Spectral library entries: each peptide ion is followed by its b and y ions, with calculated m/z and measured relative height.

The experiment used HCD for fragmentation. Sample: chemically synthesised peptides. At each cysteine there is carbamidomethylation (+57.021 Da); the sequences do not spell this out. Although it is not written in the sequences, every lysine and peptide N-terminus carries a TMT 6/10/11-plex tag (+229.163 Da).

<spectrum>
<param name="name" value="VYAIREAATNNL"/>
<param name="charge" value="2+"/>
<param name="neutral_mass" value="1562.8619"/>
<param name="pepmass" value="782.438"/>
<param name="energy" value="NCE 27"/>
<mz>132.102 246.145 329.239 360.188 461.235 481.287 492.302 516.806 532.273 552.324 563.339 602.848 659.869 676.423 716.891 732.352 832.524 888.453 961.567 1001.537 1072.575 1103.641 1204.689 1235.638 1318.732</mz>
<height>2.0 14.0 81.0 10.0 11.0 12.0 18.0 11.0 6.0 7.0 13.0 9.0 40.0 13.0 100.0 3.0 6.0 8.0 5.0 7.0 11.0 10.0 4.0 41.0 5.0</height>
<assignment>"y1" "y2" "b1" "y3" "y4" "b6^2" "b2" "b7^2" "y5" "b8^2" "b3" "b9^2" "b10^2" "b4" "b11^2" "y7" "b5" "y8" "b6" "y9" "y10" "b8" "b9" "y11" "b10"</assignment>
</spectrum>

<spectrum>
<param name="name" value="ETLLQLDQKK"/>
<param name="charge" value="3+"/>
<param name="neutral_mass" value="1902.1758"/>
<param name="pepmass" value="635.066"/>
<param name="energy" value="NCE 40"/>
<mz>359.213 367.270 376.276 431.300 460.260 488.813 545.355 573.345 609.385 665.927 686.429 722.469 733.534 764.461 772.992 814.487 861.592 927.571 976.619 1042.598 1089.703 1170.657 1217.762 1330.846</mz>
<height>52.0 6.0 43.0 100.0 48.0 7.0 31.0 70.0 13.0 18.0 65.0 9.0 10.0 12.0 22.0 41.0 16.0 12.0 18.0 58.0 16.0 8.0 13.0 7.0</height>
<assignment>"b1" "y2^2" "y1" "y3^2" "b2" "y4^2" "y5^2" "b3" "y6^2" "y7^2" "b4" "y8^2" "y2" "b9^2" "y9^2" "b5" "y3" "b6" "y4" "b7" "y5" "b8" "y6" "y7"</assignment>
</spectrum>

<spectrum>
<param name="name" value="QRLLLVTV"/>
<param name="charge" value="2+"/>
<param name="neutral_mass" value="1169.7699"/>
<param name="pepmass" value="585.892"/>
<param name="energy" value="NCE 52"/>
<mz>118.086 219.134 358.229 370.753 427.295 514.330 627.414 740.498 853.582</mz>
<height>26.1 45.7 100.0 65.3 17.4 45.7 23.9 39.1 8.7</height>
<assignment>"y1" "y2" "b1" "b4^2" "b5^2" "b2" "b3" "b4" "b5"</assignment>
</spectrum>

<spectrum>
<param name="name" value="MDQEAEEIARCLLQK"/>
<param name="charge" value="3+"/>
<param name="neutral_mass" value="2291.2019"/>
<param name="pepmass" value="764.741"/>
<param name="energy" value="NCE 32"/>
<mz>361.211 376.276 445.770 476.238 504.334 523.821 559.339 604.296 615.881 617.418 680.403 701.845 730.502 733.339 744.924 780.443 781.861 804.376 838.403 844.964 890.533 894.945 908.993 933.419 958.974 966.507 1062.461 1175.545 1246.582</mz>
<height>19.0 46.0 2.0 83.0 35.0 4.0 6.0 8.0 61.0 26.0 56.0 24.0 16.0 29.0 7.0 58.0 11.0 14.0 8.0 14.0 23.0 10.0 100.0 31.0 24.0 40.0 40.0 10.0 6.0</height>
<assignment>"b1" "y1" "y5^2" "b2" "y2" "y6^2" "y7^2" "b3" "y8^2" "y3" "y9^2" "b10^2" "y4" "b4" "y10^2" "y11^2" "b11^2" "b5" "b12^2" "y12^2" "y5" "b13^2" "y13^2" "b6" "b14^2" "y14^2" "b7" "b8" "b9"</assignment>
</spectrum>

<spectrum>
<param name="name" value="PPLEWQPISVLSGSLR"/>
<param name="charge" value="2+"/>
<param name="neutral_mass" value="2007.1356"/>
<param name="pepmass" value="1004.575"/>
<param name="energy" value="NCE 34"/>
<mz>175.119 288.203 327.223 375.235 424.276 432.257 519.289 537.360 632.373 666.402 731.441 818.473 841.467 852.482 931.557 980.540 1028.610 1077.593 1156.668 1190.677 1277.709 1342.748 1376.778 1471.790 1489.862 1576.894 1681.927 1834.031</mz>
<height>39.0 5.0 12.0 2.0 3.0 8.0 14.0 27.0 12.0 92.0 7.0 16.0 2.0 36.0 4.0 100.0 83.0 3.0 22.0 11.0 5.0 32.0 6.0 9.0 5.0 3.0 18.0 2.0</height>
<assignment>"y1" "y2" "b1" "y3" "b2" "y4" "y5" "b3" "y6" "b4" "y7" "y8" "y15^2" "b5" "y9" "b6" "y10" "b7" "y11" "b8" "b9" "y12" "b10" "y13" "b11" "b12" "y15" "b15"</assignment>
</spectrum>

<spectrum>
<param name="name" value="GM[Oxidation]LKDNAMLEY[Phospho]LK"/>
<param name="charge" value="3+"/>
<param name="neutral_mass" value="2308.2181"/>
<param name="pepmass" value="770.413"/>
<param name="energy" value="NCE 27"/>
<mz>287.192 376.276 431.220 452.788 487.762 489.360 510.302 567.323 602.842 668.362 724.904 732.389 789.425 861.432 881.964 910.940 967.482 974.516 1105.557 1290.637</mz>
<height>3.0 24.0 3.0 12.0 6.0 13.0 100.0 15.0 30.0 49.0 49.0 14.0 35.0 12.0 4.0 10.0 8.0 19.0 8.0 9.0</height>
<assignment>"b1" "y1" "y4^2" "b4^2" "y5^2" "y2" "b5^2" "b6^2" "b7^2" "b8^2" "b9^2" "y3" "b10^2" "y4" "y10^2" "b11^2" "b12^2" "y5" "y6" "y8"</assignment>
</spectrum>

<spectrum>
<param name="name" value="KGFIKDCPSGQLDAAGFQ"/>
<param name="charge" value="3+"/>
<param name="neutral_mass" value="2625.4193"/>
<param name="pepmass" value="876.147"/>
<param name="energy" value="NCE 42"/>
<mz>147.076 294.145 294.218 322.728 351.166 396.263 422.203 452.805 587.428 631.434 644.450 688.947 768.962 791.518 861.005 889.516 904.602 953.545 1010.087 1067.600 1103.119 1376.887</mz>
<height>100.0 25.0 3.0 3.0 2.0 6.0 2.0 3.0 14.0 8.0 4.0 54.0 9.0 9.0 6.0 10.0 5.0 13.0 2.0 14.0 1.0 2.0</height>
<assignment>"y1" "y2" "b1^2" "b2^2" "y3" "b3^2" "y4" "b4^2" "b1" "b5^2" "b2" "b6^2" "b7^2" "b3" "b9^2" "b10^2" "b4" "b11^2" "b12^2" "b13^2" "b14^2" "b6"</assignment>
</spectrum>

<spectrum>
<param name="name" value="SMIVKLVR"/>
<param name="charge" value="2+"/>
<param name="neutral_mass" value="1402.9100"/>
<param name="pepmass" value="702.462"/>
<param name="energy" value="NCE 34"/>
<mz>175.119 274.187 317.202 387.271 422.303 448.243 509.330 544.365 561.327 565.872 615.406 660.395 744.529 843.598 956.682 1017.653 1087.722 1130.737</mz>
<height>100.0 12.0 46.0 13.0 3.0 53.0 41.0 3.0 55.0 41.0 38.0 45.0 12.0 20.0 24.0 29.0 32.0 18.0</height>
<assignment>"y1" "y2" "b1" "y3" "y5^2" "b2" "b5^2" "y7^2" "b3" "b6^2" "b7^2" "b4" "y4" "y5" "y6" "b5" "y7" "b6"</assignment>
</spectrum>

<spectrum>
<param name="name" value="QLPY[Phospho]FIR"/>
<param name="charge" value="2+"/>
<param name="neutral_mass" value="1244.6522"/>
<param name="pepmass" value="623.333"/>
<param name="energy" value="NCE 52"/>
<mz>175.119 288.203 358.229 435.271 471.313 568.366 775.354 811.395 888.438</mz>
<height>62.0 8.0 100.0 5.0 68.0 4.0 5.0 3.0 2.0</height>
<assignment>"y1" "y2" "b1" "y3" "b2" "b3" "y5" "b4" "y6"</assignment>
</spectrum>

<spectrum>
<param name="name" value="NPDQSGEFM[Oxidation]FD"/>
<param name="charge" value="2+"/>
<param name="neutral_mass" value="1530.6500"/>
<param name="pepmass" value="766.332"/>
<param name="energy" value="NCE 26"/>
<mz>281.113 344.213 428.149 556.293 575.217 684.351 771.383 828.405 957.448 1104.516 1251.551</mz>
<height>28.0 14.0 12.0 11.0 6.0 22.0 24.0 14.0 100.0 60.0 48.0</height>
<assignment>"y2" "b1" "y3" "b3" "y4" "b4" "b5" "b6" "b7" "b8" "b9"</assignment>
</spectrum>

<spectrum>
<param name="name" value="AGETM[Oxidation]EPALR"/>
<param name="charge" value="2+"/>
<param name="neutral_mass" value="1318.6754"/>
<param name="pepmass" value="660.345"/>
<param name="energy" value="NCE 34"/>
<mz>175.119 288.203 301.207 358.229 359.240 456.293 481.734 487.271 585.336 588.319 732.371 735.354 833.419 864.397 1019.483 1032.487 1145.571</mz>
<height>58.0 4.0 19.0 5.0 1.0 100.0 1.0 19.0 21.0 10.0 2.0 7.0 6.0 34.0 8.0 10.0 5.0</height>
<assignment>"y1" "y2" "b1" "b2" "y3" "y4" "y8^2" "b3" "y5" "b4" "y6" "b5" "y7" "b6" "y9" "b8" "b9"</assignment>
</spectrum>